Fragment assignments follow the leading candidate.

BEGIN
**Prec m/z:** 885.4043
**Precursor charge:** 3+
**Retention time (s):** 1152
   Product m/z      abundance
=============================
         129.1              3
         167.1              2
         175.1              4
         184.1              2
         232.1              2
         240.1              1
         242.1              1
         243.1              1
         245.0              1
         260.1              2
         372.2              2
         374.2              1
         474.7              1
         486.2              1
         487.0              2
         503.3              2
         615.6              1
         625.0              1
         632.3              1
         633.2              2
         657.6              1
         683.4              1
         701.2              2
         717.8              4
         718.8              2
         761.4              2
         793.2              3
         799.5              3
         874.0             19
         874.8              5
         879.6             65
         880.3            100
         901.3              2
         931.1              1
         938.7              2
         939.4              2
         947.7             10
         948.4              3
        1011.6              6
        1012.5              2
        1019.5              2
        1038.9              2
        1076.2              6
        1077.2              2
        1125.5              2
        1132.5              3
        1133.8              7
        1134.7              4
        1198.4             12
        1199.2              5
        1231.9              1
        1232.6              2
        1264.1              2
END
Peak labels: 175.1 y1 +R | 1019.5 y8 | 1132.5 y9 +L | 1011.6 y16(2+) | 1076.2 y17(2+) +E | 717.8 y17(3+) | 1133.8 y18(2+) +D | 1198.4 y19(2+) +E | 874.0 b14-18(2+) | 232.1 a2 | 947.7 y15(2+) or b15(2+) | 879.6 p-18(3+)
Possible sequences:
- QMEDEKNSFREQLEEEEEAKR - secure
Elemental formula: C108H172N32O44S
Precursor mass error: -0.6 ppm
Bond coverage: 7 of 20
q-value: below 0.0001
Protein match: Myosin-9 (Myh9, Q8VDD5)
Protein positions: 1333-1353
Precursor neutral mass: 2653.191 Da
Order not shown by the fragments: Q1-M2, K6-Q12, E14-K20

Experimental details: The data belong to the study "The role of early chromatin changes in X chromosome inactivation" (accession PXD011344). The sample was sourced from Mus musculus. Conditions of this sample: strain: TX1072 female embryonic stem cell line or derived clone; material: embryonic stem cell nuclear extract; extract: anti-FLAG immunoprecipitation, on-bead digest. The protease here was trypsin. Acquisition details: instrument Orbitrap Fusion, fragmentation HCD. Fragment m/z values are accurate only to about 0.5.